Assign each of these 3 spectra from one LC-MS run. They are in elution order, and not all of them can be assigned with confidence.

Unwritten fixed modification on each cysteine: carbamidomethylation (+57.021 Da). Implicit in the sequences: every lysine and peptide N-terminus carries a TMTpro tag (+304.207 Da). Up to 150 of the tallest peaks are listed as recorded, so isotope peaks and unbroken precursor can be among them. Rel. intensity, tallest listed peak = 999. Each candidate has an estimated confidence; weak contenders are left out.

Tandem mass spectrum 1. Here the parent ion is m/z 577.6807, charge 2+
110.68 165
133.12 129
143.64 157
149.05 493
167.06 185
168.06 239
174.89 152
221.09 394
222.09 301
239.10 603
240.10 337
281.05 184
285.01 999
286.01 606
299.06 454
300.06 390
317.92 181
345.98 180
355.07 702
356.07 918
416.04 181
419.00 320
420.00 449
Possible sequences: unassigned

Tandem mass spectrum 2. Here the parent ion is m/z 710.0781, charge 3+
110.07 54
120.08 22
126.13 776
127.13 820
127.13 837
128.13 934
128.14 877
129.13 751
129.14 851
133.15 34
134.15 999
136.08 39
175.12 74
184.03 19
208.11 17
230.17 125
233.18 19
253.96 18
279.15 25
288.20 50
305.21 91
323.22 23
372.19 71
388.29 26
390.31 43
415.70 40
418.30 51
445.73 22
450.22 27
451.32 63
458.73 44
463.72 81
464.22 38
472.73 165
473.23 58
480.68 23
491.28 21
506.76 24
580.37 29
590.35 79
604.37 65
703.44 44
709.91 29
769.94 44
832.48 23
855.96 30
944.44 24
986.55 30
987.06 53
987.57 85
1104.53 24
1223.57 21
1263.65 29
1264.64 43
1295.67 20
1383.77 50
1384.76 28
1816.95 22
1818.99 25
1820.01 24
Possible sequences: unidentified

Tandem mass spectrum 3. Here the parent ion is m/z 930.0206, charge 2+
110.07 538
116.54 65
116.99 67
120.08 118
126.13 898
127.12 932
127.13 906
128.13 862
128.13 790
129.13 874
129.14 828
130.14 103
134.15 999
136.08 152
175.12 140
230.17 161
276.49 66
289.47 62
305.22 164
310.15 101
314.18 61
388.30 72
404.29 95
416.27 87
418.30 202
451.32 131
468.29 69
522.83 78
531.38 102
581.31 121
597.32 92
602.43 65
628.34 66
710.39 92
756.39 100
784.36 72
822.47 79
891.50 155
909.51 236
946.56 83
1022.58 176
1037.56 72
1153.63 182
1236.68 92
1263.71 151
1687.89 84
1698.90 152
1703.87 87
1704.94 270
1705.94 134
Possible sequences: no reliable match

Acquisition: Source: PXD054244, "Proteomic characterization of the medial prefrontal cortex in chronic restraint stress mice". The sample was sourced from Mus musculus. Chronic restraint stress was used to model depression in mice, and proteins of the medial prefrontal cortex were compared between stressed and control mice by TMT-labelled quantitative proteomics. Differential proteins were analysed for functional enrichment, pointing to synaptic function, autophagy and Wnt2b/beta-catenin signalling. The sample: material: medial prefrontal cortex. Protease: trypsin. Measurements were performed with Orbitrap Fusion Lumos as the instrument.